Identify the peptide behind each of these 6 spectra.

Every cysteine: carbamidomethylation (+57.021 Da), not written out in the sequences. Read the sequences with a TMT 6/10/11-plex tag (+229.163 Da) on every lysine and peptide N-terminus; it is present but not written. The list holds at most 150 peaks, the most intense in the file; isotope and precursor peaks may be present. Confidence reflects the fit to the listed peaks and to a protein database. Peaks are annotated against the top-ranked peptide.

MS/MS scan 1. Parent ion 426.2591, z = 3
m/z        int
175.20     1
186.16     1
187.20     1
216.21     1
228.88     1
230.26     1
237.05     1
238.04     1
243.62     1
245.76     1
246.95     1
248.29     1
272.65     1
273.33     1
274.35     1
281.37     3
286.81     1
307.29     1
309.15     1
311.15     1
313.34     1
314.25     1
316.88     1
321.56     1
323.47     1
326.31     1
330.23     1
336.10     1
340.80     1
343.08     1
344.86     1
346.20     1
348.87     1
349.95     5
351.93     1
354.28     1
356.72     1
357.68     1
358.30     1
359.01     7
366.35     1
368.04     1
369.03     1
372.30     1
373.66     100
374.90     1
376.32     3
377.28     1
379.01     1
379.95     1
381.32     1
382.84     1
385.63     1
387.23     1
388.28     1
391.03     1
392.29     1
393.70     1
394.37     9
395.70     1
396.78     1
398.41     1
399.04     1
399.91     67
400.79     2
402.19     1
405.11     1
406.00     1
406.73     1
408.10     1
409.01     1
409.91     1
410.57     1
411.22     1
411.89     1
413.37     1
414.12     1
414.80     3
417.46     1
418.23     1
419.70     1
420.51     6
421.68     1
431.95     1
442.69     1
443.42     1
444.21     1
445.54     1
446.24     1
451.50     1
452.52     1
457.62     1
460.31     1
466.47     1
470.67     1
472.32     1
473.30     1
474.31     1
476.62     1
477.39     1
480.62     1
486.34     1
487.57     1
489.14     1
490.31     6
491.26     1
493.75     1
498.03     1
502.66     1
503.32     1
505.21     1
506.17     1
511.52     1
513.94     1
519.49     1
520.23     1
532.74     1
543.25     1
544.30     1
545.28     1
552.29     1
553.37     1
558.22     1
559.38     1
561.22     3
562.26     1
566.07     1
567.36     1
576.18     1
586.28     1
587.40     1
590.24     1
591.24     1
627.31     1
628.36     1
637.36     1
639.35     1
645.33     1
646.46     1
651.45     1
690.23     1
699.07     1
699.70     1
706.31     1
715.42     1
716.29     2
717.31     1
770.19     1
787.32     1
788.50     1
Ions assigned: y_1 +K = 376.32 | y_2 +N = 490.31 | y_3 +A = 561.22 | y_3++ = 281.37 | b_5 = 716.29 | b_6++ +A = 394.37 | precursor-H2O+++ = 420.51 | y_1 isotope = 377.28 | y_2 isotope = 491.26 | y_3 isotope = 562.26 | b_5 isotope = 717.31
Best candidate: TLNSAANK
How sure: good, 90%
Alternatives: none close
Precursor mass error: +0.2 ppm
Matched intensity: 13%
Backbone bonds with an ion: 3 of 7
From protein: Protein RUFY3 (Rufy3, Q9D394)

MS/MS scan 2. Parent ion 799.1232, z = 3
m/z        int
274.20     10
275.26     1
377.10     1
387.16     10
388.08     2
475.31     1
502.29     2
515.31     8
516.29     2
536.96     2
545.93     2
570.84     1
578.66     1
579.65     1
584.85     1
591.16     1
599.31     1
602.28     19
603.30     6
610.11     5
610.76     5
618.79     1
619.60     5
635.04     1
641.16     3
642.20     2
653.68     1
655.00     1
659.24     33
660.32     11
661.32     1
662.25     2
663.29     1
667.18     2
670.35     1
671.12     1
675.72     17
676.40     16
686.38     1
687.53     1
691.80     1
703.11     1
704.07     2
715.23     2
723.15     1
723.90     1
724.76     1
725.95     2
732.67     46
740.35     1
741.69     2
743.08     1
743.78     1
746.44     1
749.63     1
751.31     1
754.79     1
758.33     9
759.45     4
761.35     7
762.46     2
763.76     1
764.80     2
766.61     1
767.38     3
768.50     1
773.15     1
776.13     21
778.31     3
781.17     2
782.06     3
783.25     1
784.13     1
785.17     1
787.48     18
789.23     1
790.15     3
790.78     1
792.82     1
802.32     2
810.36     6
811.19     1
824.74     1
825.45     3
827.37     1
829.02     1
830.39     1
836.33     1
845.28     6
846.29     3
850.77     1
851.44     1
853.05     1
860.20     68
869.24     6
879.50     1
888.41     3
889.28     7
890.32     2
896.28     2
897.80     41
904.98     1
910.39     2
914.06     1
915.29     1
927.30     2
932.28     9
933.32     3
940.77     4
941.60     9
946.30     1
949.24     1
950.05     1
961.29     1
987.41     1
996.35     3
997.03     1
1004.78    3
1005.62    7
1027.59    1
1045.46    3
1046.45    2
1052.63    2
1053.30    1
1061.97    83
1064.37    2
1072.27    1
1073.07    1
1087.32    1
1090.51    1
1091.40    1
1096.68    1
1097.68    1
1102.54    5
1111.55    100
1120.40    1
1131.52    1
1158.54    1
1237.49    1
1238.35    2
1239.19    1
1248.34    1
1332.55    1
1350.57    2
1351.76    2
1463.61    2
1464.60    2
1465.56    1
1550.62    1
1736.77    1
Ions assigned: y_2 +VR = 274.20 | y_3 +L = 387.16 | y_4 +Q = 515.31 | y_5 +S = 602.28 | y_6 +G = 659.24 | y_7 +V = 758.33 | y_8 +S = 845.28 | y_9 +S = 932.28 | y_10 +L = 1045.46 | b_5 = 761.35 | b_6 +Q = 889.28 | b_11++ = 675.72 | b_12 +L = 1463.61 | b_12++ = 732.67 | b_13++ +S = 776.13 | b_16++ +SVG = 897.80 | b_17++ +S = 940.77 | b_19++ +QL = 1061.97 | b_20++ +V = 1111.55 | y_6-H2O = 641.16 | b_14-H2O++ = 810.36 | b_15-H2O++ = 860.20 | b_16-H2O++ = 888.41 | y_3 isotope = 388.08 | y_4 isotope = 516.29 | y_5 isotope = 603.30 | y_6 isotope = 660.32 | y_7 isotope = 759.45 | b_5 isotope = 762.46 | y_8 isotope = 846.29 | b_6 isotope = 890.32 | y_9 isotope = 933.32 | y_10 isotope = 1046.45 | b_12 isotope = 1464.60
Best candidate: FLTAVQGGSFILSSVGSQLVR
How sure: good, 90%
Alternatives: none close
Precursor mass error: +0.2 ppm
Matched intensity: 72%
Backbone bonds with an ion: 12 of 20
From protein: Nuclear pore complex protein Nup133 (Nup133, Q8R0G9)

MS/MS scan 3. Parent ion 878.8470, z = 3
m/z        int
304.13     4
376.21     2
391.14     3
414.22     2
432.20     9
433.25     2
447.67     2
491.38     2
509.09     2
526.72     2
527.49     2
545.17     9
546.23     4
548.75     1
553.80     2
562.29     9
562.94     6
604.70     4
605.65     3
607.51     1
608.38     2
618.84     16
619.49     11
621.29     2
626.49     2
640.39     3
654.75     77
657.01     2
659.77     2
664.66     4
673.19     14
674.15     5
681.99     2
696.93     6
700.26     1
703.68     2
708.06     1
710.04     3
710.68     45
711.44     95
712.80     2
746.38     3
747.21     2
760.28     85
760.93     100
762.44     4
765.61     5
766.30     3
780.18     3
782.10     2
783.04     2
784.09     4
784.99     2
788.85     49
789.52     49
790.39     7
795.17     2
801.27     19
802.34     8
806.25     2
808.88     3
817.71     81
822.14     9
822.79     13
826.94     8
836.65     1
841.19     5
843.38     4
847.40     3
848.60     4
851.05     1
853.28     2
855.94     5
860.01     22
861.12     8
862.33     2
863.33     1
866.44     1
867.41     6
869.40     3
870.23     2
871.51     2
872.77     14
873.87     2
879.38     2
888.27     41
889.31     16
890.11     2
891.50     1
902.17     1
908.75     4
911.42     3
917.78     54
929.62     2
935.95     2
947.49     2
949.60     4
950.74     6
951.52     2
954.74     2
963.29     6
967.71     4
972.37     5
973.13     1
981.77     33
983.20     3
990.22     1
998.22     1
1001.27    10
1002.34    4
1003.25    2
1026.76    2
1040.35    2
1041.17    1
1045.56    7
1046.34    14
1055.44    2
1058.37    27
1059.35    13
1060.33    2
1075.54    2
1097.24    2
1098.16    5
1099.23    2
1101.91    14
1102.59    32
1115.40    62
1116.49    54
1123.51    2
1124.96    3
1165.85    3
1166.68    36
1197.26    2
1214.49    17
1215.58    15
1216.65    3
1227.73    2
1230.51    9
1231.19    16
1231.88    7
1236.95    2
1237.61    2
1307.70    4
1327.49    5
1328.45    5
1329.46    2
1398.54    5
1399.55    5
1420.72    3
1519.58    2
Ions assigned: y_2 +ER = 304.13 | y_3 +Q = 432.20 | y_4 +L = 545.17 | y_5 +Q = 673.19 | y_6 +Q = 801.27 | y_7 +S = 888.27 | y_8 +I = 1001.27 | y_9 +G = 1058.37 | y_10 +G = 1115.40 | y_11 +V = 1214.49 | y_12 +L = 1327.49 | y_13 +A = 1398.54 | b_5++ = 391.14 | b_9 = 1123.51 | b_9++ = 562.29 | b_10++ +I = 618.84 | b_11 +A = 1307.70 | b_11++ = 654.75 | b_12 +L = 1420.72 | b_12++ = 711.44 | b_13++ +V = 760.93 | b_14++ +G = 788.85 | b_15++ +G = 817.71 | b_17++ +IS = 917.78 | b_18++ +Q = 981.77 | b_19++ +Q = 1045.56 | b_20++ +L = 1102.59 | b_21++ +Q = 1166.68 | b_22++ +E = 1231.19 | precursor-H2O+++ = 872.77 | y_3 isotope = 433.25 | y_4 isotope = 546.23 | y_5 isotope = 674.15 | y_6 isotope = 802.34 | y_7 isotope = 889.31 | y_8 isotope = 1002.34 | y_9 isotope = 1059.35 | y_10 isotope = 1116.49 | y_11 isotope = 1215.58 | y_13 isotope = 1399.55
Best candidate: GRLPQLSAAIALVGGISQQLQER
How sure: firm, 99%
Alternatives: none close
Precursor mass error: +0.5 ppm
Matched intensity: 64%
Backbone bonds with an ion: 15 of 22
From protein: Tripartite motif-containing protein 3 (Trim3, Q9R1R2)

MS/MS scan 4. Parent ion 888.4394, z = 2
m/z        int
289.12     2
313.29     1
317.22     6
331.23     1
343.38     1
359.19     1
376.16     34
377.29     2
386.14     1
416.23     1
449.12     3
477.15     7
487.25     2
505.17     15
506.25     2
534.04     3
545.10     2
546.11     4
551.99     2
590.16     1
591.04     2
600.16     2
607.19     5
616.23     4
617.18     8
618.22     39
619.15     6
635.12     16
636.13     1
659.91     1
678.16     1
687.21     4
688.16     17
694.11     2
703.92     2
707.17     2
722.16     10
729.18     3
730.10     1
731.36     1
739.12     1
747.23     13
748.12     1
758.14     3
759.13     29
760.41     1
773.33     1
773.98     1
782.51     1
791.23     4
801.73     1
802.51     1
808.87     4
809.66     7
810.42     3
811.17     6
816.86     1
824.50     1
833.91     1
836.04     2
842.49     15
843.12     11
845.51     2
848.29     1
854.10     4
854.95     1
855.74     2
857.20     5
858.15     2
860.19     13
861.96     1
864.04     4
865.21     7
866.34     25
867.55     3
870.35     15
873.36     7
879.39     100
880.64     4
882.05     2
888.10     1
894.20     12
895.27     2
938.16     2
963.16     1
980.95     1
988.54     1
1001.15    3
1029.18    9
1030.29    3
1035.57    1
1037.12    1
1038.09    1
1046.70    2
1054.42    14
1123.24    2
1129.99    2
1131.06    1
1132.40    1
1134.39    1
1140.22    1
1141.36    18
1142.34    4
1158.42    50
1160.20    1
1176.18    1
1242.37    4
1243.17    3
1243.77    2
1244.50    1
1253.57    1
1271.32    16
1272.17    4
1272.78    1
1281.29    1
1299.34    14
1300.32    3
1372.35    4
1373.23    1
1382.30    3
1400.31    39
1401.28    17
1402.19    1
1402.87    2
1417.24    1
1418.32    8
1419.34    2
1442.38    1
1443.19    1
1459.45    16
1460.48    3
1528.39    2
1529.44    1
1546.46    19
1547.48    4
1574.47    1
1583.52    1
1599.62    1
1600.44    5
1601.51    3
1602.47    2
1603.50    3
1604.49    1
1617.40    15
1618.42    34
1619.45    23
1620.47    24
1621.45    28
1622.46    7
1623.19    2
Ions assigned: y_1 +K = 376.16 | y_2 +E = 505.17 | y_3 +L = 618.22 | y_4 +E = 747.23 | y_5 +F = 894.20 | y_6 +C = 1054.42 | y_7 +S = 1141.36 | y_8 +T = 1242.37 | y_9 +G = 1299.34 | y_10 +C = 1459.45 | b_1 +S = 317.22 | b_2 +C = 477.15 | b_3 +G = 534.04 | b_4 +T = 635.12 | b_5 +S = 722.16 | b_6 +C = 882.05 | b_7 +F = 1029.18 | b_8 +E = 1158.42 | b_9 +L = 1271.32 | b_10 +E = 1400.31 | y_2-H2O = 487.25 | y_4-H2O = 729.18 | b_4-H2O = 617.18 | b_6-H2O = 864.04 | b_10-H2O = 1382.30 | a_2 = 449.12 | a_4 = 607.19 | precursor-H2O++ = 879.39 | y_1 isotope = 377.29 | y_3 isotope = 619.15 | b_4 isotope = 636.13 | y_4-H2O isotope = 730.10 | y_4 isotope = 748.12 | y_5 isotope = 895.27 | b_7 isotope = 1030.29 | y_7 isotope = 1142.34 | b_9 isotope = 1272.17 | y_9 isotope = 1300.32 | b_10 isotope = 1401.28 | y_10 isotope = 1460.48
Best candidate: SCGTSCFELEK
How sure: firm, 99%
Alternatives: none close
Precursor mass error: +0.4 ppm
Matched intensity: 52%
Backbone bonds with an ion: 10 of 10

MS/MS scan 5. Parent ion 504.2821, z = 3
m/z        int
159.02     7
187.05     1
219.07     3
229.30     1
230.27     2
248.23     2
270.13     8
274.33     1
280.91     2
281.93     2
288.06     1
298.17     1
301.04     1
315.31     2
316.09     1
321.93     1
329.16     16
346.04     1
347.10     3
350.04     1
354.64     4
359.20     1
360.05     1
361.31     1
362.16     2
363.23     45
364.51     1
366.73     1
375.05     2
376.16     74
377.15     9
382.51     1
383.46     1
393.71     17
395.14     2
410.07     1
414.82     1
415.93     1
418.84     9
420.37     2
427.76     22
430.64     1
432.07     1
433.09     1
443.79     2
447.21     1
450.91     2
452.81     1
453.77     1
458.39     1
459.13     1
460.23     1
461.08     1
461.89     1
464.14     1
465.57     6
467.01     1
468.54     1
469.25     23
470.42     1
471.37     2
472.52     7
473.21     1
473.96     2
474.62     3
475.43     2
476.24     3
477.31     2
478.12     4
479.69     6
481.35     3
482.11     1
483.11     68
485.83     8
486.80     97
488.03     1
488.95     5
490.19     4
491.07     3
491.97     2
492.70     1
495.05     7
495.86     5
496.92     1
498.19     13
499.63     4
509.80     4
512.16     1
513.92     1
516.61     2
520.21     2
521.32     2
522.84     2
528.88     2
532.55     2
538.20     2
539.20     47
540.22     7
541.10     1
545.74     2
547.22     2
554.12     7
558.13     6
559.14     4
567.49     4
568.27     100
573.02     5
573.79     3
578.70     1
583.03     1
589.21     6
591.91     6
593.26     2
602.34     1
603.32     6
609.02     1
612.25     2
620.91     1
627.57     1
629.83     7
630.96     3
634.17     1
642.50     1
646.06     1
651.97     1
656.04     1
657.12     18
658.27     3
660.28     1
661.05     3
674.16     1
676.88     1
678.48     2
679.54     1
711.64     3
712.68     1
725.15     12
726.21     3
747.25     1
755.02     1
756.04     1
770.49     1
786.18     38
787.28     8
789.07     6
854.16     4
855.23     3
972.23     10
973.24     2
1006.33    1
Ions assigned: y_1 +K = 376.16 | y_2 +Y = 539.20 | y_3 +W = 725.15 | y_3++ = 363.23 | y_4 +E = 854.16 | y_4++ = 427.76 | b_3 +EQA = 558.13 | b_4 +V = 657.12 | b_4++ = 329.16 | b_5 +E = 786.18 | b_5++ = 393.71 | b_6 +W = 972.23 | b_6++ = 486.80 | b_7++ +Y = 568.27 | y_4-H2O++ or y_4-NH3++ = 418.84 | precursor-H2O+++ = 498.19 | immonium W = 159.02 | y_1 isotope = 377.15 | y_2 isotope = 540.22 | b_4 isotope = 658.27 | y_3 isotope = 726.21 | b_5 isotope = 787.28 | b_6 isotope = 973.24
Best candidate: EQAVEWYK
How sure: firm, 99%
Alternatives: none close
Precursor mass error: +0.8 ppm
Matched intensity: 61%
Backbone bonds with an ion: 5 of 7
From protein: Spastin (Spast, Q9QYY8)

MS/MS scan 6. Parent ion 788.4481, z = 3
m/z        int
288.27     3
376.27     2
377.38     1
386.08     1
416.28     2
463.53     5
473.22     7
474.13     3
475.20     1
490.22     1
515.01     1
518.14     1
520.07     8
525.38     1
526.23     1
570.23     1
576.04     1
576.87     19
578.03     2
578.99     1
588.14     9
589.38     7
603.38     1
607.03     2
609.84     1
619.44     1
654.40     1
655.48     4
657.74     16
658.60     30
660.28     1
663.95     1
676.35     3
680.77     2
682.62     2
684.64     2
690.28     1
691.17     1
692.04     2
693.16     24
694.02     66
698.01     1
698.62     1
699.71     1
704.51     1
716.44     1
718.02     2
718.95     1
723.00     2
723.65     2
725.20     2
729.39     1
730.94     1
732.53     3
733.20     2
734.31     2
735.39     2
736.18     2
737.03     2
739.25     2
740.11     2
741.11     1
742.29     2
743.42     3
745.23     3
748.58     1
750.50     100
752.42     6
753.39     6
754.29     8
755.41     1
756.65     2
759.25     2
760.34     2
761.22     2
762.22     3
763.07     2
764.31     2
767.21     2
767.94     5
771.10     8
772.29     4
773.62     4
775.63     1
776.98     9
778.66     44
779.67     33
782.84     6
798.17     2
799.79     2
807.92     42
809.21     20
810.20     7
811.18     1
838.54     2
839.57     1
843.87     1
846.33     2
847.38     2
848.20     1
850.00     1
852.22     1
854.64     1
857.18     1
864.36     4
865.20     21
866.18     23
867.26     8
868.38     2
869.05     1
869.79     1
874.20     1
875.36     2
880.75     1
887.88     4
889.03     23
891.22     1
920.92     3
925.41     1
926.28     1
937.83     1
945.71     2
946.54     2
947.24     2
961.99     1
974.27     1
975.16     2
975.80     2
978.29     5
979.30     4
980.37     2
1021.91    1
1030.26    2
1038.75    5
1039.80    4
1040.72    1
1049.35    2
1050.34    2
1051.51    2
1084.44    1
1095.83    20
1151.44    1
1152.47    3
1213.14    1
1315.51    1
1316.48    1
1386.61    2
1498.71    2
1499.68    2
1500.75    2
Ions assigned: y_4 = 473.22 | y_5 +D = 588.14 | y_8 +GGY = 865.20 | y_9 +I = 978.29 | y_10 +A = 1049.35 | b_6 = 754.29 | b_10++ = 576.87 | b_11++ +Y = 657.74 | b_12++ +A = 693.16 | b_14++ +IG = 778.66 | y_14-H2O++ = 739.25 | b_6 isotope = 755.41
Best candidate: VGVAVVNGLLYAIGGYDGQLR
How sure: good, 90%
Alternatives: none close
Precursor mass error: +0.5 ppm
Matched intensity: 20%
Backbone bonds with an ion: 8 of 20
From protein: Kelch-like protein 18 (Klhl18, E9Q4F2)

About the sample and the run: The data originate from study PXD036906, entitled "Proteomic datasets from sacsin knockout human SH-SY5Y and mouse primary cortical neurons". The sample derives from Mus musculus. Peptides were generated by digestion with trypsin. Dissociation method: CID. Fragment m/z values are accurate only to about 0.5.